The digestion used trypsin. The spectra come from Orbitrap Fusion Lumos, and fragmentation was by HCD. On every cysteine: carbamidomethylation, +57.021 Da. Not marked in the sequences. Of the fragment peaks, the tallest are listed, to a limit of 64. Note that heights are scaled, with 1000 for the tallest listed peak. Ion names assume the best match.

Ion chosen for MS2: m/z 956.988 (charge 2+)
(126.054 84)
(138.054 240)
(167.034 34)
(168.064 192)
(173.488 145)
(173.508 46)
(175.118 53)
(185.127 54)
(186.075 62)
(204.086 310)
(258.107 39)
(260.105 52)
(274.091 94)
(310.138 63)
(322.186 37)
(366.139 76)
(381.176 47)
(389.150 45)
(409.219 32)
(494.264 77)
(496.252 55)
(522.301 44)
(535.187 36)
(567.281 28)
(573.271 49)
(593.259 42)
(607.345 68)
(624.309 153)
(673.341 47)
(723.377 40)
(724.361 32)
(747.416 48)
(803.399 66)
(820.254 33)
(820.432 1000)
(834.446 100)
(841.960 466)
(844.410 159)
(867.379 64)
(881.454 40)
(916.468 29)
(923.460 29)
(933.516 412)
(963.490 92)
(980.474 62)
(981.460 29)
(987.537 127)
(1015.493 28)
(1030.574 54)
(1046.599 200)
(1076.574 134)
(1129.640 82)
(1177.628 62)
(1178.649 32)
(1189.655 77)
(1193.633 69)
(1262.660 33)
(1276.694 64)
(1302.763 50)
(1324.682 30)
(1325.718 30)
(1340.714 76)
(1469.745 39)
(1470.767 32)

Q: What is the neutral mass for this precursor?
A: 1911.961 Da, the result of (m/z minus 1.00728) times 2.

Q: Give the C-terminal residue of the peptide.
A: R, that is, arginine.

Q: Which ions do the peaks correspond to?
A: 175.118 (y1), 322.186 (y2), 409.219 (y3), 496.252 (y4), 567.281 (y5), 624.309 (y6), 723.377 (y7), 820.432 (y8), 933.516 (y9), 1046.599 (y10), 1193.633 (y11), 1340.714 (y12), 1469.745 (y13), 185.127 (b2), 573.271 (b5), 867.379 (b7), 803.399 (y8-NH3), 1129.640 (y11-CH4SO), 389.150 (internal MQE)

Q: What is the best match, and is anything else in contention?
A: LAMQEFM[Oxidation]ILPVGASSFR [confident, 99%]

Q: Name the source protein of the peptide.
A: Alpha-enolase (Eno1, P17182), residues 163 to 179 (other genes whose proteins hold it: 1).

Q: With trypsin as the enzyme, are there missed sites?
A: No, none.